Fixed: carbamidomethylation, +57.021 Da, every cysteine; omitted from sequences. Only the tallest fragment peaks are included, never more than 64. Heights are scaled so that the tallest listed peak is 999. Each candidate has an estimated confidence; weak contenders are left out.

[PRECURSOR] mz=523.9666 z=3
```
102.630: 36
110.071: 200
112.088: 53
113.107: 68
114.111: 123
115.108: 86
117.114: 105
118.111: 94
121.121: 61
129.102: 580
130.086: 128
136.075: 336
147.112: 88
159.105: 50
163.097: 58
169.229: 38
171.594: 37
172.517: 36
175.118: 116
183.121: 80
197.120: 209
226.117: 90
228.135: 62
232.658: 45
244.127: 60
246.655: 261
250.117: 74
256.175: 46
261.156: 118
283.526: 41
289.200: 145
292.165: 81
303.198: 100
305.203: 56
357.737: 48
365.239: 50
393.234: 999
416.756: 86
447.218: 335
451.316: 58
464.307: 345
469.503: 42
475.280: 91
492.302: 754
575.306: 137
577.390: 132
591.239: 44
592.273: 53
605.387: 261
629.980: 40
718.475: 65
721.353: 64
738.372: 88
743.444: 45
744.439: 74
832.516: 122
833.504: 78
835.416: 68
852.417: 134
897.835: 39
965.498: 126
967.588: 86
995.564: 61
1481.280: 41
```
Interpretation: RVHVILNYKGENK [99%]
PTMs: none
Theoretical neutral mass: 1568.8787 Da
Mass error: -0.5 ppm
Share of listed intensity explained: 74%
Precursor neutral mass: 1568.878 Da
Stretches of unproven order: R1-V2, G10-E11
Assigned peaks: [(110.071, "imm. H"), (112.088, "imm. R-NH3"), (129.102, "y1-H2O+"), (130.086, "y1-NH3+"), (136.075, "imm. Y"), (147.112, "y1+"), (197.120, "b3++"), (228.135, "internal LN"), (244.127, "y2-NH3+"), (246.655, "b4++"), (256.175, "b2+"), (261.156, "y2+"), (292.165, "internal YK"), (303.198, "b5++"), (365.239, "a3+"), (393.234, "b3+"), (416.756, "b7++"), (447.218, "y4+"), (464.307, "a4+"), (475.280, "b4-NH3+"), (492.302, "b4+"), (575.306, "y5+"), (577.390, "a5+"), (605.387, "b5+"), (718.475, "b6+"), (721.353, "y6-NH3+"), (738.372, "y6+"), (832.516, "b7+"), (852.417, "y7+"), (965.498, "y8+"), (995.564, "b8+")]

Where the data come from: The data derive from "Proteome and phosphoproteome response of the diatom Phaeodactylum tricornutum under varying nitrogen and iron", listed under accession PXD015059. The sample: organism: Phaeodactylum tricornutum; material: cells. The digest was prepared with trypsin. Instrument for these spectra: LTQ Orbitrap Velos.